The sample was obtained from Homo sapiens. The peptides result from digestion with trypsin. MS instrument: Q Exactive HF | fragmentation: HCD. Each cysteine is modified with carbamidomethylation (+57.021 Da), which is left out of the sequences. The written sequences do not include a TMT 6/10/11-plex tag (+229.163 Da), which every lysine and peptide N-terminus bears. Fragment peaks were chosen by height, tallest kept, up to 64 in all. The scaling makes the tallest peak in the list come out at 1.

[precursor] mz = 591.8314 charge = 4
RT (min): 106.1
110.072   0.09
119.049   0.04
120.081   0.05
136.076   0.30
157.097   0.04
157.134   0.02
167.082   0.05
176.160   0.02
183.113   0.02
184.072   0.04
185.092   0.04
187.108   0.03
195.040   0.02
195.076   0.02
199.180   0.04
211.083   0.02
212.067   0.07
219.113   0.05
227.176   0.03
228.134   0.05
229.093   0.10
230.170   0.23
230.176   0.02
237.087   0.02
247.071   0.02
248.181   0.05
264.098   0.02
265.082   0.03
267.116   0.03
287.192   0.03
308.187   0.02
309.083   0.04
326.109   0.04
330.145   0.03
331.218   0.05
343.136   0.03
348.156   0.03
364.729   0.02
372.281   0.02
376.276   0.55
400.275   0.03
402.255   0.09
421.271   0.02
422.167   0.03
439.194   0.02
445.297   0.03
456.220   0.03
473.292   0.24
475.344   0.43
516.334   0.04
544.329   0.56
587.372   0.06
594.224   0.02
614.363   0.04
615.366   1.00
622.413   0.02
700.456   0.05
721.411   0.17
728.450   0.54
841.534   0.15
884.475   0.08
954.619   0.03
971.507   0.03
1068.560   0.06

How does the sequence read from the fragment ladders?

In neutral form, the 4+ precursor at m/z 591.8314 has a mass of 2363.296 Da.

y-ion ladder, read starting at the C-terminus, from H2O plus a proton (19.018):
y1 376.276: +357.258 = K(+229.16)
y2 475.344: +99.068 = V
y4 721.411: +246.067 = maybe D + M; order not shown
y5 884.475: +163.064 = Y
y6 971.507: +87.032 = S
y7 1068.560: +97.053 = P
What remains between the final y ion and the whole peptide (MH+)? 1295.74 = a gap that this step does not resolve

The b ions, taken from the N-terminus, build up from a proton (1.007):
b1 331.218: +330.211 = T with the terminal +229.16
b2 402.255: +71.037 = A
b3 473.292: +71.037 = A
b4 544.329: +71.037 = A
b5 615.366: +71.037 = A
b6 728.450: +113.084 = L/I
b7 841.534: +113.084 = L/I
b8 954.619: +113.085 = L/I

From b 954.619, y 1068.560 and the neutral mass: 342.13 = a gap that this step does not resolve

What the steps support is TAAAALLL<342.13>PSY<246.067>VK; they leave the rest open. I and L are not distinguished.

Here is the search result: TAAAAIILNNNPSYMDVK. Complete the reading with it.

342.13: NNN, 342.129 by calculation
246.067: MD, 246.067 by calculation
Whole peptide: calculated 2363.292 Da, measured 2363.296.

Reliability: 99%
Fragment ions: b_5 = 615.366; b_4 = 544.329; y_1 = 376.276; b_6 = 728.450; y_2 = 475.344; immonium Y = 136.076; b_3 = 473.292; cleaved tag = 230.170; y_4 = 721.411; b_7 = 841.534; NN internal = 229.093; b_2 = 402.255; y_5 = 884.475; a_5 = 587.372; y_7 = 1068.560; PS-H2O internal = 167.082; LN internal = 228.134; b_1 = 331.218; a_6 = 700.456; II-CO internal = 199.180; PS internal = 185.092; PS-CO internal = 157.097; a_4 = 516.334; y_6 = 971.507; NNN internal = 343.136; a_3 = 445.297; b_8 = 954.619; PSY internal = 348.156; PSY-H2O internal = 330.145; II internal = 227.176; LNNN internal = 456.220; PSYMD internal = 594.224